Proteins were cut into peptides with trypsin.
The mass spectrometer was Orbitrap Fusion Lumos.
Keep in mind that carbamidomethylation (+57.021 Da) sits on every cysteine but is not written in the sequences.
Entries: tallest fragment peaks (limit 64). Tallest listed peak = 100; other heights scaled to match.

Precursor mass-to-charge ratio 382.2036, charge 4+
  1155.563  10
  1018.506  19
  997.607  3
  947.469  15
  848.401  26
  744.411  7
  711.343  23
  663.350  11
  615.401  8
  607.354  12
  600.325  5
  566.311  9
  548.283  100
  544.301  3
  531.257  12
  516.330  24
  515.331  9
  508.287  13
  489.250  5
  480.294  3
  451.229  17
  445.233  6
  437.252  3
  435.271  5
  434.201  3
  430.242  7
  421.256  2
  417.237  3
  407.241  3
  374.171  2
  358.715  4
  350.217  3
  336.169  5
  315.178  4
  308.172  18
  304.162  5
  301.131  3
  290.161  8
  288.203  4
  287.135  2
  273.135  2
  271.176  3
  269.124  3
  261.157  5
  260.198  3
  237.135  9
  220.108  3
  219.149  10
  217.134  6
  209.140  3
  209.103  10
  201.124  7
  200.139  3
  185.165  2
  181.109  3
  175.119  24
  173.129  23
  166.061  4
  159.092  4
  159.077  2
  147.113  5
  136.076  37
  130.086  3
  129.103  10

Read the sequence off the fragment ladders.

The 4+ precursor at m/z 382.2036 corresponds to a neutral mass of 1524.785 Da.

The y series goes from the C-terminus, and its starting value is water plus a proton (19.018):
y1 175.119: +156.101 = R
y2 304.162: +129.043 = E
y3 451.229: +147.067 = F
y4 548.283: +97.054 = P
y5 711.343: +163.060 = Y
y6 848.401: +137.058 = H
y7 947.469: +99.068 = V
y8 1018.506: +71.037 = A
y9 1155.563: +137.057 = H
The gap from the last y ion to the whole peptide (MH+) is 370.23, which corresponds to a gap, not read here

From a start of one proton (1.007), the b ions read from the N-terminal end:
b2 159.077: +158.070 = possibly A + S, or G + T (order not shown)
b? 508.287: +349.210 = a gap, not read here

From b 159.077, y 1155.563 and the neutral mass: 212.16 = possibly L/I + V (order not shown)

Reading, N- to C-terminus: {158.070}{212.16}HAVHYPFER (unresolved stretches are given as masses).

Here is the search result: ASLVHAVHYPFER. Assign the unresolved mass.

Gap 158.070 -> AS (158.069)
Gap 212.16 -> LV (212.152)
Peptide mass: 1524.784 Da (calculated).

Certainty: 0.99
Explained peaks:
* 136.076 = immonium Y
* 159.077 = b2
* 173.129 = internal SL-28
* 175.119 = y1
* 181.109 = internal HA-28
* 201.124 = internal SL
* 209.103 = internal HA
* 209.140 = internal VH-28
* 237.135 = internal VH
* 273.135 = internal HY-28
* 287.135 = y2-17
* 290.161 = b6(2+)
* 301.131 = internal HY
* 304.162 = y2
* 308.172 = internal VHA
* 350.217 = internal LVH
* 374.171 = internal PFE
* 407.241 = internal VHAV
* 421.256 = internal LVHA
* 434.201 = y3-17
* 437.252 = internal SLVH
* 445.233 = internal HAVH
* 451.229 = y3
* 480.294 = a5
* 508.287 = b5
* 531.257 = y4-17
* 548.283 = y4
* 711.343 = y5
* 848.401 = y6
* 947.469 = y7
* 1018.506 = y8
* 1155.563 = y9